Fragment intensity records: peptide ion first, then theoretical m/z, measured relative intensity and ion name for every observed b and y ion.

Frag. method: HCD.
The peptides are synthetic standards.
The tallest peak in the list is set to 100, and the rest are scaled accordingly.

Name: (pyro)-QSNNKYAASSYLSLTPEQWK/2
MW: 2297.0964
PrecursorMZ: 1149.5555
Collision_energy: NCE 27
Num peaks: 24
147.113 6 y1
333.192 21 y2
427.157 11 b4
461.251 8 y3
555.252 7 b5
687.346 100 y5
718.315 34 b6
788.394 41 y6
789.353 29 b7
860.390 20 b8
919.434 14 b17 2+
936.481 4 y16 2+
988.510 39 y8
1076.503 6 b19 2+
1101.594 24 y9
1197.517 7 b11
1264.657 12 y10
1310.601 8 b12
1351.689 19 y11
1438.721 28 y12
1509.758 30 y13
1580.796 29 y14
1611.765 16 b15
1743.859 22 y15

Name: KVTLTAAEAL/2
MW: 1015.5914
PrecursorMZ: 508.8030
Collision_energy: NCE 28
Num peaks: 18
132.102 58 y1
203.139 55 y2
228.171 2 b2
307.697 1 b6 2+
329.218 5 b3
332.182 5 y3
343.216 10 b7 2+
403.219 1 y4
407.737 15 b8 2+
442.302 6 b4
443.256 6 b9 2+
474.256 2 y5
543.350 7 b5
575.304 2 y6
614.387 22 b6
685.424 35 b7
814.467 100 b8
885.504 60 b9

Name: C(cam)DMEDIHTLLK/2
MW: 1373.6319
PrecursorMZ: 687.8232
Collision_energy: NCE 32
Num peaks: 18
147.113 88 y1
260.197 52 y2
276.065 100 b2
373.281 21 y3
407.105 28 b3
474.329 43 y4
501.686 9 b8 2+
611.388 34 y5
651.175 13 b5
724.472 31 y6
839.499 42 y7
901.318 7 b7
968.541 34 y8
1002.366 12 b8
1099.582 37 y9
1115.450 13 b9
1214.609 8 y10
1228.534 7 b10

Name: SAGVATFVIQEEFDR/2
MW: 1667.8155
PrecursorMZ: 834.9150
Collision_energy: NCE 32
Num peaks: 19
159.076 20 b2
175.119 47 y1
216.098 77 b3
290.146 6 y2
315.166 31 b4
386.203 10 b5
437.214 16 y3
487.251 5 b6
566.257 19 y4
634.320 7 b7
695.299 21 y5
733.388 4 b8
823.358 45 y6
936.442 100 y7
1035.510 90 y8
1182.579 74 y9
1283.627 87 y10
1354.664 97 y11
1510.754 5 y13